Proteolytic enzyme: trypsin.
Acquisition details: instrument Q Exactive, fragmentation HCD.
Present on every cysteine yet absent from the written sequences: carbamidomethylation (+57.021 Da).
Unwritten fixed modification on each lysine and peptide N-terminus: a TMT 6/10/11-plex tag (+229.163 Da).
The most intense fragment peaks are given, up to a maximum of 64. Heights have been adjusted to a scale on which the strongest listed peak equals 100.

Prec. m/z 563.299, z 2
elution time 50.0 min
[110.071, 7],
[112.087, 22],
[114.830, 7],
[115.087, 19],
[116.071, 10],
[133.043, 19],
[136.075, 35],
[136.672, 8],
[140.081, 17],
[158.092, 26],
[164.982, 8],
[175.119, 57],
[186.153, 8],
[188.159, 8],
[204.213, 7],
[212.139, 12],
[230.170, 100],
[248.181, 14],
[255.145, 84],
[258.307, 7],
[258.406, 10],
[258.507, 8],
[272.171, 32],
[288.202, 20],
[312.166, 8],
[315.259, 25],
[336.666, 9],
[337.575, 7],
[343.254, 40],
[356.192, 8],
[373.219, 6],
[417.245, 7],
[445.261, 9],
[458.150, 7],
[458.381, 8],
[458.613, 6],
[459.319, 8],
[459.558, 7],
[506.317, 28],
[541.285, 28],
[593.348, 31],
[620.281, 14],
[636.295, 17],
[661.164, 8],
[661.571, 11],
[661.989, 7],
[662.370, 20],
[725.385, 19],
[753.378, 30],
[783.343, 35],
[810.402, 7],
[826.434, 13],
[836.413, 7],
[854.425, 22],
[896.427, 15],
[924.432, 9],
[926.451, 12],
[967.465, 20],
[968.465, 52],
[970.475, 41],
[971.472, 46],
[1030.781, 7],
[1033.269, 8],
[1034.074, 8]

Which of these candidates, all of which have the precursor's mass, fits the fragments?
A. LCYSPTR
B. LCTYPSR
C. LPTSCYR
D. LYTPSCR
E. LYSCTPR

E
Ion matches (b and y): 6 for A, 4 for B, 3 for C, 5 for D and 10 for E.

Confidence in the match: 99%
Ions assigned:
175.119 → y(1) +R
272.171 → y(2) +P
373.219 → y(3) +T
620.281 → y(5) +SC
783.343 → y(6) +Y
343.254 → b(1) +L
506.317 → b(2) +Y
593.348 → b(3) +S
753.378 → b(4) +C
854.425 → b(5) +T
158.092 → y(1)-NH3
255.145 → y(2)-NH3
356.192 → y(3)-NH3
836.413 → b(5)-H2O
315.259 → a(1)
725.385 → a(4)
826.434 → a(5)
112.087 → Imm-R-NH3
133.043 → Imm-C(cam)
136.075 → Imm-Y
230.170 → cleaved tag